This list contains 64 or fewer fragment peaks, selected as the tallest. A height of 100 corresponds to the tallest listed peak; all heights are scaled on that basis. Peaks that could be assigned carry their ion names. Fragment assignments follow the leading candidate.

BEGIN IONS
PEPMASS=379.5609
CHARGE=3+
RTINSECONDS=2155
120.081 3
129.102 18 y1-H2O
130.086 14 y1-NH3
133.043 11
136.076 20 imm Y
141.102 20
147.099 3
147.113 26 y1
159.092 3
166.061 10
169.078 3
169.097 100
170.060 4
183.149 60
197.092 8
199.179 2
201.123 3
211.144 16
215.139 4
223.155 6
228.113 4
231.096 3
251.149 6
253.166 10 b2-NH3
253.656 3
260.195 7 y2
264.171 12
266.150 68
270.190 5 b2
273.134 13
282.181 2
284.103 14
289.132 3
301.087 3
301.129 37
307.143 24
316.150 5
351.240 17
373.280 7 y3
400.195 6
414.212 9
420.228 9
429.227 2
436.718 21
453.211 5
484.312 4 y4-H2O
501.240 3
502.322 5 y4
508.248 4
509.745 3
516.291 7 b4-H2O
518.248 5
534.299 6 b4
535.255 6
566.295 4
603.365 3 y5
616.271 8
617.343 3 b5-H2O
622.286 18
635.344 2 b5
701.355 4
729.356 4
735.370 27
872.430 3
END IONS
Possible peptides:
#1 LRYTTEIIK	99%
Elemental formula: C52H89N13O15 | Calculated monoisotopic mass: 1135.6601 Da | Explained intensity: 18% | Cleavages seen: 6 of 8 | Source protein: Complement C1r subcomponent (C1R, P00736) | Taxon: Homo sapiens | Observed mass: 1135.661 Da | Residues the ladder does not order: L1-R2, Y3-T4

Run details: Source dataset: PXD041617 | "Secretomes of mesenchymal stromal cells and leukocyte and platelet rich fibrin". Organism(s): Homo sapiens. Recorded for this sample: material: L-PRF conditioned medium; extract: conditioned medium, 3 kDa ultrafiltration. Cleaved with trypsin. Run on LTQ Orbitrap Elite, fragmented with HCD.